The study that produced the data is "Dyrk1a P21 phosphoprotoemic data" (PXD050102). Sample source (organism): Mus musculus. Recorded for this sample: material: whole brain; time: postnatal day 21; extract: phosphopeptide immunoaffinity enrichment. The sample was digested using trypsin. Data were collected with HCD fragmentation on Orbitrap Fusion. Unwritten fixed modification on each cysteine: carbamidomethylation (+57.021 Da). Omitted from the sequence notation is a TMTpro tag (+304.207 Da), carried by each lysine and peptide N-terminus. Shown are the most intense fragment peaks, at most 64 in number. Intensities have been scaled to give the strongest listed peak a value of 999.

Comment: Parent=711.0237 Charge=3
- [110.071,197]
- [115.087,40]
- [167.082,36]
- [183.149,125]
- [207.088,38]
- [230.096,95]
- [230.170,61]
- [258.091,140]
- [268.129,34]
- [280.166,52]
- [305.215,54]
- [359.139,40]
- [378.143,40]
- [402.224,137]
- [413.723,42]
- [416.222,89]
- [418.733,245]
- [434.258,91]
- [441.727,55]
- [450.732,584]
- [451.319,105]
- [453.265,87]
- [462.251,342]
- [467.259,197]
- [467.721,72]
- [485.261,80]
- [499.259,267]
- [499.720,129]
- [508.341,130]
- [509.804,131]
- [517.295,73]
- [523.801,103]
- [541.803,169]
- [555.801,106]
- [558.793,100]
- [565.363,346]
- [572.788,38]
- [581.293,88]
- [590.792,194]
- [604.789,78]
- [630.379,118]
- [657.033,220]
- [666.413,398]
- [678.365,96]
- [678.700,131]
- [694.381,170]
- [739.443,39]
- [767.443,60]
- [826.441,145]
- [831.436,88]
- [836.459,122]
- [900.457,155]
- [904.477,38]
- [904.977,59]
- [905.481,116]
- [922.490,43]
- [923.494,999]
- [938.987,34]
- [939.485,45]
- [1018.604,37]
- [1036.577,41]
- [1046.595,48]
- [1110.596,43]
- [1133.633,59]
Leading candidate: EM[Oxidation]LHS[Phospho]PLPCTGGK [99%]
Chemical formula: C76[13C]14H150N19[15N]4O29PS2
Monoisotopic mass: 2130.0500 Da
Precursor mass error: -0.3 ppm
Cleavages seen: 12 of 12
Protein's organism: Mus musculus
Precursor neutral mass: 2130.049 Da
Annotation:
110.071 H immonium
230.096 int. PC-CO
258.091 int. PC
305.215 cleaved tag
359.139 int. PCT
378.143 int. S[Phospho]PL
413.723 y(5)++
416.222 b(4)++
434.258 b(1)
450.732 b(5)-H3PO4++
451.319 y(1)
462.251 y(6)++
499.259 b(6)-H3PO4++
499.720 b(5)++
508.341 y(2)
517.295 b(2)-CH4SO
555.801 b(7)-H3PO4++
565.363 y(3)
581.293 b(2)
604.789 b(7)++
630.379 b(3)-CH4SO
666.413 y(4)
678.365 parent-H3PO4+++
678.700 parent-H3PO4+++ isotope
694.381 b(3)
767.443 b(4)-CH4SO
826.441 y(5)
831.436 b(4)
900.457 b(5)-H3PO4
905.481 y(6)-H2O
923.494 y(6)
1036.577 y(7)
1110.596 b(7)-H3PO4
1133.633 y(8)